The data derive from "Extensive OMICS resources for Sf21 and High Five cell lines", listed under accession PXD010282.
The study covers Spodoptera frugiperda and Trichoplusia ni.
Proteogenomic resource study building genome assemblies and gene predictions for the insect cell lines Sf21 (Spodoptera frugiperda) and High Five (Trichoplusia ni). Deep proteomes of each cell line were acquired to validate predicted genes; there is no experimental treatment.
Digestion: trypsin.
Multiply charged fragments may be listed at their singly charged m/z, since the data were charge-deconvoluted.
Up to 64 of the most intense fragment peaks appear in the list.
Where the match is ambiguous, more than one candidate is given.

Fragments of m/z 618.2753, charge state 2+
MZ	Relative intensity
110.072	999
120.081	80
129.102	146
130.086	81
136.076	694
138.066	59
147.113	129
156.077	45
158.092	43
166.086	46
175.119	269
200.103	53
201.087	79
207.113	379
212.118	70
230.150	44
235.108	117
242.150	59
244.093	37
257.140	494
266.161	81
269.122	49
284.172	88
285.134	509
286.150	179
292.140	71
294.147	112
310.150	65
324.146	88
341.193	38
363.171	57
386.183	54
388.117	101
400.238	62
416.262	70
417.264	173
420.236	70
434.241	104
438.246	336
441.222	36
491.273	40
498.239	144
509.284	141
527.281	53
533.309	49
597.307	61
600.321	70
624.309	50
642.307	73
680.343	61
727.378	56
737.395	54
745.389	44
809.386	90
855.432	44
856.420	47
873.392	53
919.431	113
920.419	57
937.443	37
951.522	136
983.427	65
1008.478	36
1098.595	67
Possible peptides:
  YAQEM(ox)VGFM(ox)K (prob. 99%)
PTMs: oxidation on M5 and oxidation on M9
Molecular formula: C54H82N12O17S2
Calculated mass: 1234.5362 Da
Precursor error: -0.1 ppm
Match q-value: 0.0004
Protein: Mitochondrial inner membrane protein OXA1L (LOC118274165, A0A2H1WF98)
Protein's organism: Spodoptera frugiperda
Measured neutral mass: 1234.536 Da
Order taken from the database: Y1-A2, E4-M5
Ion assignments: 120.081 [F immonium], 129.102 [y1-18], 130.086 [y1-17], 136.076 [Y immonium], 147.113 [y1], 207.113 [a2], 230.150 [y2-64], 235.108 [b2], 294.147 [y2], 363.171 [b3], 434.241 [y4-64], 441.222 [y3], 498.239 [y4], 533.309 [y5-64], 597.307 [y5], 680.343 [y6-64], 809.386 [y7-64], 873.392 [y7], 937.443 [y8-64], 983.427 [y8-18], 1008.478 [y9-64]